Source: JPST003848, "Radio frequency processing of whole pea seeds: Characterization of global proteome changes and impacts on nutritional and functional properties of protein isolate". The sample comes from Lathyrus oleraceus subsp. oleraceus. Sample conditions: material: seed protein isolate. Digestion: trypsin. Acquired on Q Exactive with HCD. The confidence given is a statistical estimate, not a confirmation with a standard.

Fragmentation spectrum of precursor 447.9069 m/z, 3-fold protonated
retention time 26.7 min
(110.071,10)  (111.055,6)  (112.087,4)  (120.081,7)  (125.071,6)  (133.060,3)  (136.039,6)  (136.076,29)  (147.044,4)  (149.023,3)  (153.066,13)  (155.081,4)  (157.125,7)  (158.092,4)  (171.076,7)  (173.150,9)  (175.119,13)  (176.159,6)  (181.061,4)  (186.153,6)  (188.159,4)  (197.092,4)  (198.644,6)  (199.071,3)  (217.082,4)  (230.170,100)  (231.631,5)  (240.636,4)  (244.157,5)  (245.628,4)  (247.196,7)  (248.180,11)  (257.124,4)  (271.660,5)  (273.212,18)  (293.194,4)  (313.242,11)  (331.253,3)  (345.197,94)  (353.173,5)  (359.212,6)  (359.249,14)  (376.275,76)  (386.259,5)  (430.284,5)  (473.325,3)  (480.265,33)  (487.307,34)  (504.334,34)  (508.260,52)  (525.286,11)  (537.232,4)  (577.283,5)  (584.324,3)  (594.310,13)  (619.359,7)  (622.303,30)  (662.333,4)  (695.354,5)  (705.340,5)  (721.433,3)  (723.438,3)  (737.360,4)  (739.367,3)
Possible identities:
1. (+229.16)-DYNTDQK(+229.16) [95%]
Mods: a TMT 6/10/11-plex tag on the N-terminus and a TMT 6/10/11-plex tag on K7; Monoisotopic mass: 1340.6978 Da; Intensity explained: 66%; Protein match: Mitochondrial porin (KIW84_011940, A0A9D5BGC6); Residues: 22-28; Protein's organism: Pisum sativum
Interpreted peaks: {"230.170": "whole tag", "345.197": "b1", "376.275": "y1", "508.260": "b2", "487.307": "y2-NH3", "504.334": "y2", "480.265": "a2", "622.303": "b3", "136.076": "imm(Y)", "359.249": "y1-NH3", "594.310": "a3", "619.359": "y3", "705.340": "b4-H2O", "244.157": "y2-NH3²⁺", "217.082": "TD internal", "199.071": "TD-H2O internal"}